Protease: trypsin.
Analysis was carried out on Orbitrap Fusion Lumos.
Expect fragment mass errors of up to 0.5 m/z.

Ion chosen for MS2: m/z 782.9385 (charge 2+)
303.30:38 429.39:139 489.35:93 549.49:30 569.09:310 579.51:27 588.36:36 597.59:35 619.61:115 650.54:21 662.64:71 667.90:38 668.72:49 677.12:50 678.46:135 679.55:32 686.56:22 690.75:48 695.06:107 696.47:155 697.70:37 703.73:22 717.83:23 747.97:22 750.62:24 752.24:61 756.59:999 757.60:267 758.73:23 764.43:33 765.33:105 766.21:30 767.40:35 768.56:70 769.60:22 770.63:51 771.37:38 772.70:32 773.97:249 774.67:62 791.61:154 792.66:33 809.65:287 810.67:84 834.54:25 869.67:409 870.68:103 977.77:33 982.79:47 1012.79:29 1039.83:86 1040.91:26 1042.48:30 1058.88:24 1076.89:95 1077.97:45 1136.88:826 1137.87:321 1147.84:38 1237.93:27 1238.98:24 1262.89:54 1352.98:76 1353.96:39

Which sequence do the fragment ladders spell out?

The neutral mass is 1563.862 Da for the 2+ precursor at m/z 782.9385.

y-ion series, C-terminus onward, starting at 19.018 (water plus a proton):
y2 303.30: +284.28 = a gap (could be F + H, or H + M(+15.99), or K/Q + R, in either order)
y? 489.35: +186.05 = a gap (could be W, or A + D, or E + G, or S + V, in either order)
y? 588.36: +99.01 = V
y? 756.59: +168.23 = a gap (could be A + P, in either order)
y? 869.67: +113.08 = L/I
y? 982.79: +113.12 = L/I
y? 1039.83: +57.04 = G
y? 1136.88: +97.05 = P
y? 1237.93: +101.05 = T
y? 1352.98: +115.05 = D
Last y ion to whole peptide (MH+): 211.89 = a gap (could be D + P, or L/I + V, in either order)

Start at 1.007 (a proton) and follow the b series from the N-terminus:
b? 429.39: +428.38 = an unassigned stretch
b? 696.47: +267.08 = an unassigned stretch
b? 809.65: +113.18 = L/I
b? 977.77: +168.12 = a gap (could be A + P, in either order)
b? 1076.89: +99.12 = V
b? 1147.84: +70.95 = A
b? 1262.89: +115.05 = D
The last b ion falls 283.97 short of MH+ minus water, which corresponds to a gap (could be F + H, or H + M(+15.99), or K/Q + R, in either order)

These singly charged ions give only part of the sequence: {211.89}DTPGLL{168.12}VAD{284.28}. L is written for L/I.

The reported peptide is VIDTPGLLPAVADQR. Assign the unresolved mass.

211.89 = VI (calculated 212.152)
168.12 = PA (calculated 168.090)
284.28 = QR (calculated 284.160)
The peptide's calculated mass is 1563.862 Da.

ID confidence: 0.99
Peak identities: {"y_2": 303.30, "b_4": 429.39, "y_4": 489.35, "y_11²⁺": 569.09, "y_5": 588.36, "y_12²⁺": 619.61, "y_13²⁺": 677.12, "b_7-H2O": 678.46, "b_7-H2O 13C": 679.55, "b_7": 696.47, "y_7": 756.59, "y_7 13C": 757.60, "precursor-H2O²⁺": 773.97, "b_8-H2O": 791.61, "b_8-H2O 13C": 792.66, "b_8": 809.65, "b_8 13C": 810.67, "y_8": 869.67, "y_8 13C": 870.68, "b_10": 977.77, "y_9": 982.79, "y_10": 1039.83, "y_10 13C": 1040.91, "b_11-H2O": 1058.88, "b_11": 1076.89, "b_11 13C": 1077.97, "y_11": 1136.88, "y_11 13C": 1137.87, "b_12": 1147.84, "y_12": 1237.93, "y_12 13C": 1238.98, "b_13": 1262.89, "y_13": 1352.98, "y_13 13C": 1353.96}